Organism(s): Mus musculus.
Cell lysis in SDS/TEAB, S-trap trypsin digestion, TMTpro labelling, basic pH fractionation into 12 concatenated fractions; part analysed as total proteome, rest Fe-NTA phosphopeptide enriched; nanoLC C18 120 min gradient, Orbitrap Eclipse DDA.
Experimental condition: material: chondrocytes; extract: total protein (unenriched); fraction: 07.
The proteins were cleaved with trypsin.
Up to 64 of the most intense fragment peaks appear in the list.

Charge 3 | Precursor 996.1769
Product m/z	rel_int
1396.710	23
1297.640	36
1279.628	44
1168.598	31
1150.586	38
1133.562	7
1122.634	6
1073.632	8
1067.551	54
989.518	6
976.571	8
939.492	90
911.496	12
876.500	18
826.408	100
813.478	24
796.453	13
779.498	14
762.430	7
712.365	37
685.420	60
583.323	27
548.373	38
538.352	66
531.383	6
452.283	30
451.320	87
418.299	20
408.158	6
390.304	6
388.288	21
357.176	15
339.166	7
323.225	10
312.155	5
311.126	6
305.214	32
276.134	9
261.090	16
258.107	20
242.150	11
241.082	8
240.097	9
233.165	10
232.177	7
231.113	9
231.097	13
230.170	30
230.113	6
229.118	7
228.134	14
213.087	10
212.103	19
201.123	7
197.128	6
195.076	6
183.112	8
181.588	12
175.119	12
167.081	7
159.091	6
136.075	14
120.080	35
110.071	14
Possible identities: {"[TMTpro]-FMENLQTEVQEMEFLQFSK[TMTpro]": "99%"}
Modified residues: a TMTpro tag on the N-terminus and a TMTpro tag on K19
Error: -0.8 ppm
Intensity explained: 76%
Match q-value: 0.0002
Source protein: Calcium uptake protein 2, mitochondrial (Micu2, Q8CD10)
Organism: Mus musculus
Precursor neutral mass: 2985.509 Da
Assigned peaks: b4 (826.408), b5 (939.492), y1 (451.320), y2 (538.352), y3 (685.420), b6 (1067.551), b8-H2O (1279.628), b7-H2O (1150.586), b3 (712.365), b8 (1297.640), imm F (120.080), tag ion (305.214), b7 (1168.598), b1 (452.283), b2 (583.323), y4 (813.478), b9 (1396.710), internal-QE (258.107), internal-QT-H2O (212.103), internal-ME (261.090), internal-ENL (357.176), internal-NL (228.134), internal-TE (231.097), y4-NH3 (796.453), a5 (911.496), internal-LQ (242.150), internal-TE-H2O (213.087), internal-QE-H2O (240.097), internal-QF (276.134), y6 (1073.632), internal-EV-CO (201.123), internal-EV (229.118), internal-ENL-H2O (339.166), internal-QT (230.113), internal-MEF (408.158)